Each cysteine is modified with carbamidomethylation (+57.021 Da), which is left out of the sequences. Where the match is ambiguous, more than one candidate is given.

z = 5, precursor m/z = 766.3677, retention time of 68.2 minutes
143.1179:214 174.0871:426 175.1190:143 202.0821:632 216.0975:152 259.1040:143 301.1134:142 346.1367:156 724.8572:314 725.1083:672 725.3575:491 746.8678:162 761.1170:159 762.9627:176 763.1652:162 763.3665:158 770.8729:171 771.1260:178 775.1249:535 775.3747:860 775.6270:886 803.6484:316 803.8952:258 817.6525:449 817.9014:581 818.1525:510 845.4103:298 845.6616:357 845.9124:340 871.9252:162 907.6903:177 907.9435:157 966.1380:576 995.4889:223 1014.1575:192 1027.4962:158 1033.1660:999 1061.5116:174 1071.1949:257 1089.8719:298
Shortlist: {"NSGSSQGLGGSPGSHSHTTM(+15.99)ANKVETLKEEEEELKR": "90%"}
Elemental formula: C155H255N49O62S | Monoisotopic mass: 3826.8028 Da | Mass error: -0.2 ppm | Share of listed intensity explained: 27% | Backbone bonds with an ion: 8 of 35 | Neutral mass: 3826.802 Da
Labelled peaks:
y1: 175.1190
y8: 1061.5116
y27^3: 1014.1575
y28^3: 1033.1660
y30^3: 1089.8719
b2: 202.0821
b3: 259.1040
b4: 346.1367
a2: 174.0871
precursor-17^5: 762.9627
precursor-17^5+i: 763.1652
precursor-17^5+2i: 763.3665

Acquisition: Origin (species): Homo sapiens. The proteins underwent trypsin digestion. Dissociation method: HCD.